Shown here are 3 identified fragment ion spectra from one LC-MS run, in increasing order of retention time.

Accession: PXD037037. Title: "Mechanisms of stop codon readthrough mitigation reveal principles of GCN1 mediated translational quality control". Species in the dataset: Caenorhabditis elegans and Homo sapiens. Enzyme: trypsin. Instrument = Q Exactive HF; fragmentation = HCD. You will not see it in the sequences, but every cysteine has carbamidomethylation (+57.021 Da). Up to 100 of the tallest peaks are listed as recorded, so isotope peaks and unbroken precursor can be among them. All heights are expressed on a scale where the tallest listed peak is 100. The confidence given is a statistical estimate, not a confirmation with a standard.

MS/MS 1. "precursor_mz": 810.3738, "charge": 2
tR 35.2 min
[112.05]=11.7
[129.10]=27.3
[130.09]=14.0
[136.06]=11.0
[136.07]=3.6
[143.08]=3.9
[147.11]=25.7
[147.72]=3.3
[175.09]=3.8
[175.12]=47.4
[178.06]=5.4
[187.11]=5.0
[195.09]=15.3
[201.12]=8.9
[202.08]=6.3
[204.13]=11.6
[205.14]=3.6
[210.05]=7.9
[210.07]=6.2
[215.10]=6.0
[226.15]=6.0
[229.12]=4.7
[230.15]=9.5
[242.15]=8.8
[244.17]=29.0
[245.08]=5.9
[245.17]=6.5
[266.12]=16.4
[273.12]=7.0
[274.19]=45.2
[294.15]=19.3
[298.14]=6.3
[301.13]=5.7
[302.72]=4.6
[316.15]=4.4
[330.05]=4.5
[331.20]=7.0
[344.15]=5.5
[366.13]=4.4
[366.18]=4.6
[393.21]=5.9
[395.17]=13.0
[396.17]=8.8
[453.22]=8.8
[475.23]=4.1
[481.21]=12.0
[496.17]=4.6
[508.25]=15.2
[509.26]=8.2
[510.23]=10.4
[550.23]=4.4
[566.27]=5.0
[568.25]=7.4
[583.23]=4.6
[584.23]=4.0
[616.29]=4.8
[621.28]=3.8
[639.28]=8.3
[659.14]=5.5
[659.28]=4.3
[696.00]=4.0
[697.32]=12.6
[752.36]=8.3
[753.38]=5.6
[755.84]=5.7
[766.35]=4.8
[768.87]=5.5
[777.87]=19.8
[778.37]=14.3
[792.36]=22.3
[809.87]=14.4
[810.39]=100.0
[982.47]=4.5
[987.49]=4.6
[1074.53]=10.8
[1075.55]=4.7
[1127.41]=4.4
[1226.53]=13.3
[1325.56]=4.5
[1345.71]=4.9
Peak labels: y1 at 147.11, y2 at 294.15, y3 at 393.21, y4 at 508.25, y15++ at 766.35, b3 at 202.08, b4 at 273.12, b5 at 344.15, b6 at 481.21, b7 at 568.25, b8 at 639.28, b9 at 752.36, b11 at 982.47, b13 at 1226.53, y1-H2O at 129.10, y1-NH3 at 130.09, y2-CH4SO at 230.15, y9-CH4SO at 987.49, y10-CH4SO at 1074.53, b7-H2O at 550.23, b8-H2O at 621.28, a6 at 453.22, precursor-CH4SO++ at 777.87, precursor++ at 809.87, precursor-CH4SO++ iso1 at 778.37
Proposed sequence: SGGAAHSALTEEDVM[+15.9949]K selected as M+1
Chance of being right: 99%
Modified residues: oxidation on M15
Backbone bonds with an ion: 13 of 15
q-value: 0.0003
Taxon: Caenorhabditis elegans

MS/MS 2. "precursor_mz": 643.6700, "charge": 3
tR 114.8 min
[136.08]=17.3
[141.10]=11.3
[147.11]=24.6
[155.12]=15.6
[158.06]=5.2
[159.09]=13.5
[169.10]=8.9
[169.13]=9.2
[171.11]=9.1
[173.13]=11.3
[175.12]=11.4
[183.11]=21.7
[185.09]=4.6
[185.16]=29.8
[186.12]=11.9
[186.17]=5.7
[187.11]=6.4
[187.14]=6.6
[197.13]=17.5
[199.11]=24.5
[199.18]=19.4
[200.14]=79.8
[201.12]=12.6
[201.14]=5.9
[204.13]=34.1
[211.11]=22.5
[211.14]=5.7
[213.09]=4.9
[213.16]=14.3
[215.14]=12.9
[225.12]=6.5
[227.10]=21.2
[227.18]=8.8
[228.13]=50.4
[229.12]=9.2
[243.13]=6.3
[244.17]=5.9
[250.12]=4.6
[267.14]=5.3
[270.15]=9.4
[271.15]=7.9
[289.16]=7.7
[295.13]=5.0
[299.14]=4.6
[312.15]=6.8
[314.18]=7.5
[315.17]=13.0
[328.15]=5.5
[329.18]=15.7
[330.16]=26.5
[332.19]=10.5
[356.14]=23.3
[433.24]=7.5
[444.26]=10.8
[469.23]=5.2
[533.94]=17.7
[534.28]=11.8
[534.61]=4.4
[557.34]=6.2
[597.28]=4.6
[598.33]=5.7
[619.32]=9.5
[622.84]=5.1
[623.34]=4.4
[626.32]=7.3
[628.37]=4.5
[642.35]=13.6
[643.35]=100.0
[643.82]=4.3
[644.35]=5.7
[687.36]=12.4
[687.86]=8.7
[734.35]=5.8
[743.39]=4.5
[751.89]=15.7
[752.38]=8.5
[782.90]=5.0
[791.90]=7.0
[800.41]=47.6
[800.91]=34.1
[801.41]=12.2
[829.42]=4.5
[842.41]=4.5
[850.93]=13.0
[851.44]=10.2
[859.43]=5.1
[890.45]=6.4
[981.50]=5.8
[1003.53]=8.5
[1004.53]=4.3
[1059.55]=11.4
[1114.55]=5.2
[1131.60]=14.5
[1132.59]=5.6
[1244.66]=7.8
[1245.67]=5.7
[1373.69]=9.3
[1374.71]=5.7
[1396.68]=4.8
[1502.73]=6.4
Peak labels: y1 at 147.11, y2 at 204.13, y3 at 332.19, y4 at 433.24, y5 at 619.32, y6 at 734.35, y7 at 890.45, y8 at 1003.53, y9 at 1131.60, y10 at 1244.66, y10++ at 622.84, y11++ at 687.36, y12++ at 751.89, y13++ at 800.41, y13+++ at 533.94, y14++ at 850.93, b2 at 228.13, b3 at 329.18, y2-H2O at 186.12, y2-NH3 at 187.11, y3-NH3 at 315.17, y9-NH3 at 1114.55, y13-NH3++ at 791.90, b2-NH3 at 211.11, b3-NH3 at 312.15, a2 at 200.14, TP-CO internal at 171.11, LT-CO internal at 187.14, LT-H2O internal at 197.13, TP internal at 199.11, LT internal at 215.14, EI-H2O internal at 225.12, PE internal at 227.10, EI internal at 243.13, TPE internal at 328.15, PEE internal at 356.14, PEEI internal at 469.23, PEEIQ internal at 597.28, imm W at 159.09, a2 iso1 at 201.14, y13+++ iso1 at 534.28, y13+++ iso2 at 534.61, y10++ iso1 at 623.34, y11++ iso1 at 687.86, y12++ iso1 at 752.38, y13++ iso1 at 800.91, y13++ iso2 at 801.41, y14++ iso1 at 851.44, y8 iso1 at 1004.53, y9 iso1 at 1132.59, y10 iso1 at 1245.67
Proposed sequence: NLTPEEIQIRDWTQGK selected as M+1
Chance of being right: 99%
Modified residues: none
Backbone bonds with an ion: 14 of 15
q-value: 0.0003
Taxon: Caenorhabditis elegans

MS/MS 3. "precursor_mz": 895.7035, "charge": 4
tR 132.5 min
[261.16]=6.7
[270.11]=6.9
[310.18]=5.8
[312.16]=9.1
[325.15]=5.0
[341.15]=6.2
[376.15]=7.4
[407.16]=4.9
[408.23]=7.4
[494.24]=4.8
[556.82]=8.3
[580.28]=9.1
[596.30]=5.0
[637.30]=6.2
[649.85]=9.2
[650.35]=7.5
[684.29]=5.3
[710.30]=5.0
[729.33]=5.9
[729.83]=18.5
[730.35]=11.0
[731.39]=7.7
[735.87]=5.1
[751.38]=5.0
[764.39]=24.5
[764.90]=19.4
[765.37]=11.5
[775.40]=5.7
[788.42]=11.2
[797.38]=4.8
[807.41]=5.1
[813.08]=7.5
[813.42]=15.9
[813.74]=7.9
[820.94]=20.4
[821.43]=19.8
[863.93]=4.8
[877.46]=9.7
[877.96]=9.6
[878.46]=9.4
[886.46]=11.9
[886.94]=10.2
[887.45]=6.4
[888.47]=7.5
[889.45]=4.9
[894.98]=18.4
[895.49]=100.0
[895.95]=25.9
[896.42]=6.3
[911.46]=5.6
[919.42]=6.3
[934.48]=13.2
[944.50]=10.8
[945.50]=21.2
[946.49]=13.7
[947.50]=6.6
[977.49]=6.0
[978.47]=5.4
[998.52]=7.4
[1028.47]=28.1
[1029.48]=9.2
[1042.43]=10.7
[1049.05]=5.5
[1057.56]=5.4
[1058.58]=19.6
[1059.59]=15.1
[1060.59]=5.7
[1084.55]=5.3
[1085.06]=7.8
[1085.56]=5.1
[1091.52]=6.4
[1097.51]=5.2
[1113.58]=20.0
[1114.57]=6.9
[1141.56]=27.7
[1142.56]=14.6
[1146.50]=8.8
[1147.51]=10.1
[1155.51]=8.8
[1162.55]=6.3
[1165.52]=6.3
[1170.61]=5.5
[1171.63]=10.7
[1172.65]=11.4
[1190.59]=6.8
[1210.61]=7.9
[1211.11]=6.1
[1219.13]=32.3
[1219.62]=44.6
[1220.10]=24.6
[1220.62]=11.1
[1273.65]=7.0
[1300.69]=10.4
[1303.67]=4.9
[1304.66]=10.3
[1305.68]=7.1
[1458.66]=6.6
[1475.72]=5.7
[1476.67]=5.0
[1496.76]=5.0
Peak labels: y7+++ at 310.18, y9++ at 556.82, y11++ at 649.85, y13++ at 735.87, y14++ at 764.39, y15++ at 820.94, y16++ at 877.46, y17++ at 934.48, y18++ at 998.52, y19++ at 1049.05, y20++ at 1084.55, y23++ at 1219.13, y23+++ at 813.08, b10 at 1028.47, b11 at 1141.56, y23-NH3++ at 1210.61, PGD internal at 270.11, PGDA internal at 341.15, y11++ iso1 at 650.35, y14++ iso1 at 764.90, y15++ iso1 at 821.43, y16++ iso1 at 877.96, y16++ iso2 at 878.46, b10 iso1 at 1029.48, y20++ iso1 at 1085.06, y20++ iso2 at 1085.56, b11 iso1 at 1142.56, y23-NH3++ iso1 at 1211.11
Proposed sequence: TRENVENGAGLPGDATQNLIGGDADALAFEIHRR selected as M+2
Chance of being right: 90%
Modified residues: none
Backbone bonds with an ion: 13 of 33
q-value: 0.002
Taxon: Caenorhabditis elegans